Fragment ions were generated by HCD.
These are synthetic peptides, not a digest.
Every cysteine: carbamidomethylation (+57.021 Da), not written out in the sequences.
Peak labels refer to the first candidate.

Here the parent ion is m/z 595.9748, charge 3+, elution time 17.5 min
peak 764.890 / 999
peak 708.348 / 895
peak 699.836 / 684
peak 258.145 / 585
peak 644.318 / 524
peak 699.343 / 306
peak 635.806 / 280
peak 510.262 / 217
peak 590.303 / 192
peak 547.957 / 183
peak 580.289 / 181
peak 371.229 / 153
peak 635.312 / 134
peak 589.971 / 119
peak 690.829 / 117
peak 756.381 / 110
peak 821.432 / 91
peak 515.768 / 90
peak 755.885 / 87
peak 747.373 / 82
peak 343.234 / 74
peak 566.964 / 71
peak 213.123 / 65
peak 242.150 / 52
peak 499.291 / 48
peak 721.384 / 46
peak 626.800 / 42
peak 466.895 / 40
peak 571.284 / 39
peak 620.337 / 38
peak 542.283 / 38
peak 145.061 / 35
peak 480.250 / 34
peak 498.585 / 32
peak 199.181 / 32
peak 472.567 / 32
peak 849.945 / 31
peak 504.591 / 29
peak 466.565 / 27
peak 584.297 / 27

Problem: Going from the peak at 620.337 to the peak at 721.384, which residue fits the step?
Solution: Spacing 101.047 -> threonine (T), residue mass 101.048.

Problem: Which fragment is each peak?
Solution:
620.337 → y6
721.384 → y7 +T
480.250 → y9^2 +TH
515.768 → y10^2 +A
580.289 → y11^2 +E
644.318 → y12^2 +Q
708.348 → y13^2 +Q
764.890 → y14^2 +L
510.262 → y14^3
821.432 → y15^2 +L
547.957 → y15^3
849.945 → y16^2 +G
566.964 → y16^3
145.061 → b2 +SG
258.145 → b3 +L
371.229 → b4 +L
499.291 → b5 +Q
571.284 → y11-18^2
635.312 → y12-18^2
635.806 → y12-17^2
699.343 → y13-18^2
699.836 → y13-17^2
755.885 → y14-18^2
343.234 → a4
589.971 → prec-18^3
590.303 → prec-17^3
242.150 → LQ internal
756.381 → y14-18^2 isotope

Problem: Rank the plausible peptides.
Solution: SGLLQQEATHTGKSNSK
Certainty: 99%